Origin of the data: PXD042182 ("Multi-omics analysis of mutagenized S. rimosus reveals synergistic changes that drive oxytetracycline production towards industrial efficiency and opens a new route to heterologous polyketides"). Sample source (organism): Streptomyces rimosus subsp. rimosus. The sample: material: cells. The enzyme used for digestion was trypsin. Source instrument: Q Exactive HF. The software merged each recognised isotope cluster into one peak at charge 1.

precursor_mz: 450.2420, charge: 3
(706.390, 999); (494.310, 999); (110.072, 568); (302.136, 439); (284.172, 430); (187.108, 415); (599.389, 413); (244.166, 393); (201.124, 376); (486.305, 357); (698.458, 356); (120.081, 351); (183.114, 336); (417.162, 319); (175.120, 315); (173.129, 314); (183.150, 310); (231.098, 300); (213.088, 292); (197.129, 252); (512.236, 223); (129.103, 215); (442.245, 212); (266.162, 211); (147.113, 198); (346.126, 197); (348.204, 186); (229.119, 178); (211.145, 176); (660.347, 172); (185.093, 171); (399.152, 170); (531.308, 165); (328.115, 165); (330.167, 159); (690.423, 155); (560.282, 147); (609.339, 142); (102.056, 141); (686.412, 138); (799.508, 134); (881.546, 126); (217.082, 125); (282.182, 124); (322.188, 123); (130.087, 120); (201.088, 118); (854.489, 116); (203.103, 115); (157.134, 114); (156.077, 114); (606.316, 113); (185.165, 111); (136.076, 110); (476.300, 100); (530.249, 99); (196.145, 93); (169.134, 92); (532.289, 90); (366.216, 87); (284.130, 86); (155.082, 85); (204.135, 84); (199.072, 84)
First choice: LDTEAIPDPLHK 0.99
Modified residues: none | Formula: C60H97N15O20 | Precursor error: +0.5 ppm | Share of listed intensity explained: 46% | Bonds covered: 8 of 11 | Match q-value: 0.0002 | Neutral mass: 1347.704 Da
Fragment annotation:
| m/z | ion |
|---|---|
| 102.056 | immonium E |
| 110.072 | immonium H |
| 129.103 | y1-H2O |
| 130.087 | y1-NH3 |
| 147.113 | y1 |
| 201.124 | a2 |
| 229.119 | b2 |
| 266.162 | y2-H2O |
| 282.182 | int AIP |
| 284.172 | y2 |
| 302.136 | int TEA |
| 328.115 | int DTE-H2O |
| 330.167 | b3 |
| 346.126 | int DTE |
| 348.204 | int PLH |
| 417.162 | int DTEA |
| 476.300 | y4-H2O |
| 494.310 | y4 |
| 512.236 | b5-H2O |
| 530.249 | b5 |
| 560.282 | int PDPLH |
| 609.339 | y5 |
| 706.390 | y6 |